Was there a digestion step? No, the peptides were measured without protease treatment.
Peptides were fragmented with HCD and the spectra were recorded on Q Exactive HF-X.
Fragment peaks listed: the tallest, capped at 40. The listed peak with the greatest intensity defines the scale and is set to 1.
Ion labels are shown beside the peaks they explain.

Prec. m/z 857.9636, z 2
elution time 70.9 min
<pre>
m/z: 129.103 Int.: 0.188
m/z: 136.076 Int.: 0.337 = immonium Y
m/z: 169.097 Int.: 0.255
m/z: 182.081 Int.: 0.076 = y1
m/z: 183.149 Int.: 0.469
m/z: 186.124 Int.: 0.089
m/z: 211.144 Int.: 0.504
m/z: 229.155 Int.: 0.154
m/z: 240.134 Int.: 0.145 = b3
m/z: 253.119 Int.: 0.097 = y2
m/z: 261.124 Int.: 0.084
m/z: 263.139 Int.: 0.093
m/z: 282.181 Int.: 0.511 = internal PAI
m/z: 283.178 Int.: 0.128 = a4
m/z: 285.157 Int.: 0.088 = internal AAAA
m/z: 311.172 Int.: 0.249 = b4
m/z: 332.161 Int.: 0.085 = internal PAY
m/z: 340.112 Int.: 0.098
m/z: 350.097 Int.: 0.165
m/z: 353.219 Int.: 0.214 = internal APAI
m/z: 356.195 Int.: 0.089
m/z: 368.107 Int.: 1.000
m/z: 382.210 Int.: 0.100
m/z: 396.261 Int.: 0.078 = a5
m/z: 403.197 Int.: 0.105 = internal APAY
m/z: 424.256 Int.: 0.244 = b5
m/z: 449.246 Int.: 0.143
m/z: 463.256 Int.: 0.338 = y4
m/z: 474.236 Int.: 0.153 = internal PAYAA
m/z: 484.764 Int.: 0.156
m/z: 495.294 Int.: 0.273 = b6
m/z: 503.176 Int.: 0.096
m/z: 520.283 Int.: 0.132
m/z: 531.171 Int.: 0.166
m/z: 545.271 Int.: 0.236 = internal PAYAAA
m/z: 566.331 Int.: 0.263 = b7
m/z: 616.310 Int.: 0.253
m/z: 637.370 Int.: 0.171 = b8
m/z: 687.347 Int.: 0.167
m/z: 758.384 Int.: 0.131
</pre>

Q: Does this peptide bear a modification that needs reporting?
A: No modification to report.

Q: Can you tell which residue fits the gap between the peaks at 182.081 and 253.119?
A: The spacing of 71.038 matches alanine (A), whose residue mass is 71.037.

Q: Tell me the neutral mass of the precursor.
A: Multiplying (m/z − 1.00728) by 2 gives a neutral mass of 1713.913 Da.

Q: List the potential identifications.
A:
1. AAPAIAAAPAYAAAAPLAY: firm

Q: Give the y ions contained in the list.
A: y1, y2 and y4.

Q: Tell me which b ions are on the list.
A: b3, b4, b5, b6, b7 and b8.